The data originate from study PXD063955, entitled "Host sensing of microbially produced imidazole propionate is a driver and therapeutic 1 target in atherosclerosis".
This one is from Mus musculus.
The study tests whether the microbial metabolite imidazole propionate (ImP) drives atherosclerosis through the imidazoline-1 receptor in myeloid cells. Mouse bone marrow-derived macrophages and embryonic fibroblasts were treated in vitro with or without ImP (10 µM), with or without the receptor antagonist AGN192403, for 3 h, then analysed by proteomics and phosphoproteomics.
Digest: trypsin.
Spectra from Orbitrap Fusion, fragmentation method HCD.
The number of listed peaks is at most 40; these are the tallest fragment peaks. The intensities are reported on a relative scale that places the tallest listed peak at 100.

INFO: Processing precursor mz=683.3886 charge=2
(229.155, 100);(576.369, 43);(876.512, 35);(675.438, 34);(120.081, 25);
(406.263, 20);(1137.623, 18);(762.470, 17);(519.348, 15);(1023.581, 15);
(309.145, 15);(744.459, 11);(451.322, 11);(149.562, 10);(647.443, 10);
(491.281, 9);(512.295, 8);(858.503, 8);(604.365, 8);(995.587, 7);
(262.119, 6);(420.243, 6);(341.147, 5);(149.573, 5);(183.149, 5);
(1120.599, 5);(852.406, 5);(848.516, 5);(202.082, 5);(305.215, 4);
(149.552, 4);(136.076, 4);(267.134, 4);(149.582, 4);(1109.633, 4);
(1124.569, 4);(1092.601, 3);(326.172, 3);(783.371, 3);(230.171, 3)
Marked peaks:
* 229.155 = y2 +PL
* 406.263 = b1 +(tmtpro)-T
* 519.348 = b2 +I
* 576.369 = b3 +G
* 675.438 = b4 +V
* 762.470 = b5 +S
* 876.512 = b6 +N
* 1023.581 = b7 +F
* 1137.623 = b8 +N
* 326.172 = y3-NH3
* 744.459 = b5-H2O
* 858.503 = b6-H2O
* 1120.599 = b8-NH3
* 647.443 = a4
* 848.516 = a6
* 995.587 = a7
* 1109.633 = a8
* 202.082 = SN internal
* 262.119 = NF internal
* 120.081 = imm. F
* 305.215 = cleaved tag
Candidates:
* (tmtpro)-TIGVSNFNPL (99%)
Formula: C56[13C]7H101N13[15N]2O18 | Calculated mass: 1364.7625 Da | Bond coverage: 8 of 9 | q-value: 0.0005 | Source protein: Aldo-keto reductase family 1 member B1 (Akr1b1, P45376) | Specificity: one end was not made by the enzyme | Order taken from the database: P9-L10